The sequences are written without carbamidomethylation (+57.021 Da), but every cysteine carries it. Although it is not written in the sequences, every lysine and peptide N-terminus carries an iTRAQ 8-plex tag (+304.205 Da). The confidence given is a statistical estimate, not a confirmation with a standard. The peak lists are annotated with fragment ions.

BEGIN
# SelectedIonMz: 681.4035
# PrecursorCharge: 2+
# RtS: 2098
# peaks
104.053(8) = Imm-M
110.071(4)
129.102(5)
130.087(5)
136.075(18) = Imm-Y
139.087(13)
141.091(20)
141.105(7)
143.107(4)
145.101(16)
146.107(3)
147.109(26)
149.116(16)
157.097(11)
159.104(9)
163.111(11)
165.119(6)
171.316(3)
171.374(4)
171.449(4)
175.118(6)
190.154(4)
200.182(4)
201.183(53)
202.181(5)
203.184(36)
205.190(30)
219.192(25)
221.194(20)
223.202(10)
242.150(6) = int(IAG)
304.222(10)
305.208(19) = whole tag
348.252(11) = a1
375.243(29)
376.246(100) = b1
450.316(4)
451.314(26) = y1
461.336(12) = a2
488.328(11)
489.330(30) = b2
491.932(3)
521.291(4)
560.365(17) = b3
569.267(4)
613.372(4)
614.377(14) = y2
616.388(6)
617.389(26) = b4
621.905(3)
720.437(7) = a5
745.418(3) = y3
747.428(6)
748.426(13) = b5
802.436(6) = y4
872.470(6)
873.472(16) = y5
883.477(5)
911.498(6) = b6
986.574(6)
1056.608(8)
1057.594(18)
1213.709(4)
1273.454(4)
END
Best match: AIAGMYK
Chance of being right: 99%
Modifications: only the fixed ones | Cleavages seen: 6 of 6 | Protein match: Protein PRRC1 (PRRC1, A0A452G8F2) | Precursor neutral mass: 1360.792 Da | Order taken from the database: none

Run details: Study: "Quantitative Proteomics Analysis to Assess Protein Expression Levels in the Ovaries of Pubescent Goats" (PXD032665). Species of origin: Capra hircus. Recorded for this sample: strain: Anhui white goat; material: ovary; itraq mix: prepubertal and pubertal ovaries. The enzyme used for digestion was trypsin. The instrument in this experiment was Q Exactive HF.